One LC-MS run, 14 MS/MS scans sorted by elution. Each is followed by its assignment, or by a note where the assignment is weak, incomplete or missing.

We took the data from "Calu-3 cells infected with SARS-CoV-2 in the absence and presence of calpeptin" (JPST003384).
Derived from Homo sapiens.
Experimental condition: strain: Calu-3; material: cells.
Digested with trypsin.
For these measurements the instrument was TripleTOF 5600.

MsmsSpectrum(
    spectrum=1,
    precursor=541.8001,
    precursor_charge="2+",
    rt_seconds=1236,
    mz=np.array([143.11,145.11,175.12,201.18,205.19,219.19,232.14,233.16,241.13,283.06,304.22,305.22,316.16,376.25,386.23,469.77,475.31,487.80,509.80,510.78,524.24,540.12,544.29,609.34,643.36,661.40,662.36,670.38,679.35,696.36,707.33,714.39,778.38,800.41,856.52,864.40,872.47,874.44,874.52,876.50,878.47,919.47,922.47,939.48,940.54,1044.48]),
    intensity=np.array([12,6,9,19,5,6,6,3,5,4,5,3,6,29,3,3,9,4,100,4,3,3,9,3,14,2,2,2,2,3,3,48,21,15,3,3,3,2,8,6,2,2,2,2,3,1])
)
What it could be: no peptide assigned

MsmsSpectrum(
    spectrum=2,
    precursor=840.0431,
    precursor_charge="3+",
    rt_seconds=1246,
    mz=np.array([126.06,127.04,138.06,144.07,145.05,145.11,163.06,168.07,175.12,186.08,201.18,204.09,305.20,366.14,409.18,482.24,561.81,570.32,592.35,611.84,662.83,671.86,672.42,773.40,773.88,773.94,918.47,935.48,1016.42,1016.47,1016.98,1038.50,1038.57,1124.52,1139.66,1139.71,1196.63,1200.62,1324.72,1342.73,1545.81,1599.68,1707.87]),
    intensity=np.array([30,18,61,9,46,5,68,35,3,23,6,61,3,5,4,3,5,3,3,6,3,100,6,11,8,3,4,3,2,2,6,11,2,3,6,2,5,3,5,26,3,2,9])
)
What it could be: unassigned

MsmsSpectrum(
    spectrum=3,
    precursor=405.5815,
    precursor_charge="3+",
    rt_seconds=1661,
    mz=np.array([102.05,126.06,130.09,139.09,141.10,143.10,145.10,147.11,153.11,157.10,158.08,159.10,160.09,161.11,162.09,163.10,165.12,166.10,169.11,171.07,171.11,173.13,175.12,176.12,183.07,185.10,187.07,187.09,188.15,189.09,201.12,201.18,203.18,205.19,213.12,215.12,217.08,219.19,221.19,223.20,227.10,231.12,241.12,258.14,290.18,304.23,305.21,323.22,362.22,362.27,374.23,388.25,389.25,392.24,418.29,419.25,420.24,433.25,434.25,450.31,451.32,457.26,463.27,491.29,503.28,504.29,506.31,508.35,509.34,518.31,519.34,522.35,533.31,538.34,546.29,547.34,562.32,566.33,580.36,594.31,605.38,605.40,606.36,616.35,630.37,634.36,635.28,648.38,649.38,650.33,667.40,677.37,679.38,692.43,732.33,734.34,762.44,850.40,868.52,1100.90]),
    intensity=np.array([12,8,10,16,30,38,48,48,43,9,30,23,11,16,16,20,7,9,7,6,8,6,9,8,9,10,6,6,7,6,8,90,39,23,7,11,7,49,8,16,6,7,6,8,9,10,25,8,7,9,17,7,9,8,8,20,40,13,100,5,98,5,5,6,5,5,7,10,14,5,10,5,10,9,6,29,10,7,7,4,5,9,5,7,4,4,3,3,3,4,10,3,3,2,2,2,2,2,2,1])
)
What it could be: none found

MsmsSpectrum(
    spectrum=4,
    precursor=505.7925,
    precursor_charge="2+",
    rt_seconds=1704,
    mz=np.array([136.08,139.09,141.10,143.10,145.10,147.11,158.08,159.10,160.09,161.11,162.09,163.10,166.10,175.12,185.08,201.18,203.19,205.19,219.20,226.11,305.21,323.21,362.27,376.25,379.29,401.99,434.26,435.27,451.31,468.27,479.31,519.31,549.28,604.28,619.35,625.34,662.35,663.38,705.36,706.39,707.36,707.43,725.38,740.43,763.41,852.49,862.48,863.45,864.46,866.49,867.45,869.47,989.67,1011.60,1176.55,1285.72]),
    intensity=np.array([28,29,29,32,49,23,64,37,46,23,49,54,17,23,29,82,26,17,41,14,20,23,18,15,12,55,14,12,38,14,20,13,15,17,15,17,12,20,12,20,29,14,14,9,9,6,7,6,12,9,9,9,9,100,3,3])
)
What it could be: none found

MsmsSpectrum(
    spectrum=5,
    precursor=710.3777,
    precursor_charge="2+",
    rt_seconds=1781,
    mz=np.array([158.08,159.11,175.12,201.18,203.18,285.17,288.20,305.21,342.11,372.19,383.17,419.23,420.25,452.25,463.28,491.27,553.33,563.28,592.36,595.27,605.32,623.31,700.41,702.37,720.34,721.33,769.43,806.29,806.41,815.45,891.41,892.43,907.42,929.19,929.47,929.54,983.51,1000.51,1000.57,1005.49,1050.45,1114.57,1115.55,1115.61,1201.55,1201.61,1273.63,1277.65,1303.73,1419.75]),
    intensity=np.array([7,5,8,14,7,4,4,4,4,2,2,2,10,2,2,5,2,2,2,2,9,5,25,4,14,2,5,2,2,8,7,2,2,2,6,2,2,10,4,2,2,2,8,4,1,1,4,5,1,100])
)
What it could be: no reliable match

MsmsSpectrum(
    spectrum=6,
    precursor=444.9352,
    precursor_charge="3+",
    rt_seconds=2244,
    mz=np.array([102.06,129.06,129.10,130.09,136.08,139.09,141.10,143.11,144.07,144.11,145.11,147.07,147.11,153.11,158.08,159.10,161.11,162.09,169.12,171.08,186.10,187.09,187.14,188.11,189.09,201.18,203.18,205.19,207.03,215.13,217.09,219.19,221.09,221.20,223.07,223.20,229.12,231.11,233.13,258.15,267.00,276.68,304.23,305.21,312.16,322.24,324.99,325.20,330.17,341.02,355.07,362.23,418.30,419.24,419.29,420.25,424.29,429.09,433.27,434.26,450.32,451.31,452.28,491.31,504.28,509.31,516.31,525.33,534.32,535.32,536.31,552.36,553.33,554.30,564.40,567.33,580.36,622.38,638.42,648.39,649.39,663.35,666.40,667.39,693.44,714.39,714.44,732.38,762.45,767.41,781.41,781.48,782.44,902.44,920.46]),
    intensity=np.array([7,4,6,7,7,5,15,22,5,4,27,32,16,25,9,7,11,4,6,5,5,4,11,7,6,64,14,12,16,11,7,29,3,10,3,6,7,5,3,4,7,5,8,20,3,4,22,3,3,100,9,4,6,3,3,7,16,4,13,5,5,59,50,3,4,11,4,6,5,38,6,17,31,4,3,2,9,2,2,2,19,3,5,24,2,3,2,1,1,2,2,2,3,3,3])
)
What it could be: not identified

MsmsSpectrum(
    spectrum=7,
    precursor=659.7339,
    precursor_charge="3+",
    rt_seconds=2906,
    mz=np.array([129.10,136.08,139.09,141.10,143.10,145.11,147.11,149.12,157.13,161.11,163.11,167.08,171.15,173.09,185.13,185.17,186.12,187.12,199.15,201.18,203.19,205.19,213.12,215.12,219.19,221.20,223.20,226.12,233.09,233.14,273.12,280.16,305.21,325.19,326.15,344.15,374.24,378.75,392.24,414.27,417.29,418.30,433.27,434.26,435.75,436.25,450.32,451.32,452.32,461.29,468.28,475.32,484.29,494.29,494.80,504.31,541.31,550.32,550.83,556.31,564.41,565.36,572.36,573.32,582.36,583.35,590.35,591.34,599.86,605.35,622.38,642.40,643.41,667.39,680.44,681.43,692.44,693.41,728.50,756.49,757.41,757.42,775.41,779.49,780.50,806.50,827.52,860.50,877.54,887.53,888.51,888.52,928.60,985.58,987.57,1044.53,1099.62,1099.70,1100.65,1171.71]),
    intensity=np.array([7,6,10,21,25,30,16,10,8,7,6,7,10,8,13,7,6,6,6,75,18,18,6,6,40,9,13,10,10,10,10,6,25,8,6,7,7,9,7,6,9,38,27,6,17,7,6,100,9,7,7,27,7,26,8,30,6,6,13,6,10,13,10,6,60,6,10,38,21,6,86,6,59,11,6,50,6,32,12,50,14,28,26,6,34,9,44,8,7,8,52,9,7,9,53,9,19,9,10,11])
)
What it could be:
- [+304.2054]-QASPSIVIALAGNK[+304.2054] (0.99)
Identified fragments:
305.21,tag ion
433.27,b1
451.32,y1
504.31,b2
565.36,y2
573.32,b3-H2O
591.34,b3
605.35,y3-NH3
622.38,y3
693.41,y4
757.41,b5-H2O
775.41,b5
806.50,y5
860.50,y6-NH3
877.54,y6
888.51,b6
987.57,b7
1100.65,b8
1171.71,b9

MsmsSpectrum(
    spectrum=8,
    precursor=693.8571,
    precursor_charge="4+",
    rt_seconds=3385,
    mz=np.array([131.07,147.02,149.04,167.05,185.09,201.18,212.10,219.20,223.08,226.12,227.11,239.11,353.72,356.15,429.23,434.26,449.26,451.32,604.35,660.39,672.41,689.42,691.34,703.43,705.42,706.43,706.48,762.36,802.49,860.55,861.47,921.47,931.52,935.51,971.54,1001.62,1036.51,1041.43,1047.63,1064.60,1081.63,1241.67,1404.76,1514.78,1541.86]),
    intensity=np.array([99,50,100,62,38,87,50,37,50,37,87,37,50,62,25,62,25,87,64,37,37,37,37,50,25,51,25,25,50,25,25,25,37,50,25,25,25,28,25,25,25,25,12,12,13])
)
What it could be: none found

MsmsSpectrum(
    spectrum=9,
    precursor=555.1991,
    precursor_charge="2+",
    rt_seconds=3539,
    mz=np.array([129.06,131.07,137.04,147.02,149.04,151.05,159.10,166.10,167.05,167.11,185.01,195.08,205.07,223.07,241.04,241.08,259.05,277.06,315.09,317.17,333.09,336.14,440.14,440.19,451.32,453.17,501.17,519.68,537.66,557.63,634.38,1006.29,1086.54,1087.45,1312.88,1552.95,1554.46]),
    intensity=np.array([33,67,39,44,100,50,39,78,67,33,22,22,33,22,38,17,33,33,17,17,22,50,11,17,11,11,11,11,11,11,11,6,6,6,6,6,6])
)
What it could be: no peptide assigned

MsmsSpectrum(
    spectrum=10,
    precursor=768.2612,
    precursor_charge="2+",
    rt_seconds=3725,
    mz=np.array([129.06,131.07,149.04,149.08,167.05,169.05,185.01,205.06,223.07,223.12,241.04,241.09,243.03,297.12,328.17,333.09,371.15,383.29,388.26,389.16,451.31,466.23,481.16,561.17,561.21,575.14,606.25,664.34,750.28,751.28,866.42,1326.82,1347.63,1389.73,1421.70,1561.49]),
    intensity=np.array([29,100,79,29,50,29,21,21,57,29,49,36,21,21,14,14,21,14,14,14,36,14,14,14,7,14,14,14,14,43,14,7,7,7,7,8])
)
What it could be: unassigned

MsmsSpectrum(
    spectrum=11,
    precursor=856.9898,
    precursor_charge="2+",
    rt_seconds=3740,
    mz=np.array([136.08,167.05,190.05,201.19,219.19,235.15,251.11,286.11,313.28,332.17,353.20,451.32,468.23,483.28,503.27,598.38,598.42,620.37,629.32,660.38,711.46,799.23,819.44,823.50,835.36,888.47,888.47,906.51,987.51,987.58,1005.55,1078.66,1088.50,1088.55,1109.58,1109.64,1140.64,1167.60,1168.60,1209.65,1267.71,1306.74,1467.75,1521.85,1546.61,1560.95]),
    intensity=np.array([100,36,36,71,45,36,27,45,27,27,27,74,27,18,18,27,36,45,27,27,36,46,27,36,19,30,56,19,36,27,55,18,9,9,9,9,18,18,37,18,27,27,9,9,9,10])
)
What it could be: unidentified

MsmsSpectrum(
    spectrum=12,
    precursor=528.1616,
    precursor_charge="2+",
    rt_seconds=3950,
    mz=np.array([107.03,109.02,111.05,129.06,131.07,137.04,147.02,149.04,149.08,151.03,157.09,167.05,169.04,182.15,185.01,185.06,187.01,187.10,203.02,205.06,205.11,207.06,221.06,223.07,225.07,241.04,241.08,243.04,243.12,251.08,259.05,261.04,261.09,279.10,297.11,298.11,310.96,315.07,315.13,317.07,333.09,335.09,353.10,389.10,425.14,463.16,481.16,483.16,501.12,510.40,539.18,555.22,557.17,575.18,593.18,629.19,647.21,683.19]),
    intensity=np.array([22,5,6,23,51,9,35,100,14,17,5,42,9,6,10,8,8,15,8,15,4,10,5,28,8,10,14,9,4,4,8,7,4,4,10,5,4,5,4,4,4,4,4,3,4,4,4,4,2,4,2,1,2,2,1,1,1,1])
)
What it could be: none found

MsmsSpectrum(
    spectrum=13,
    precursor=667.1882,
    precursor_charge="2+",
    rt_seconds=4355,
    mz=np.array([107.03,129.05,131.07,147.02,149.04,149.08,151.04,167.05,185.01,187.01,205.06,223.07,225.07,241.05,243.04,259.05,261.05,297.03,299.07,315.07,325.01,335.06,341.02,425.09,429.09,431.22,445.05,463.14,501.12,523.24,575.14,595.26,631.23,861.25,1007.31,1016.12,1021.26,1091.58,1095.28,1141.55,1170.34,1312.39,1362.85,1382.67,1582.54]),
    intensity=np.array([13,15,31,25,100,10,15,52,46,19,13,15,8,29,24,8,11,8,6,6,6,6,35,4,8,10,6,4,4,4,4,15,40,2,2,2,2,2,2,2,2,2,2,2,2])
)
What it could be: no peptide assigned

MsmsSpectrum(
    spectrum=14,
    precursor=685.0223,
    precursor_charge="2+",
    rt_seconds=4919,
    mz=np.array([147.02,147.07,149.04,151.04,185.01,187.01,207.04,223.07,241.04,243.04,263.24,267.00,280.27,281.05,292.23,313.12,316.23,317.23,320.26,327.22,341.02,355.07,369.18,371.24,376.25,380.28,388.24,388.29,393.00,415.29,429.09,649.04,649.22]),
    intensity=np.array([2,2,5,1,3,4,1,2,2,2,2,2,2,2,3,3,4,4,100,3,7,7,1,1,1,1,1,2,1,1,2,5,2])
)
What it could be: no peptide assigned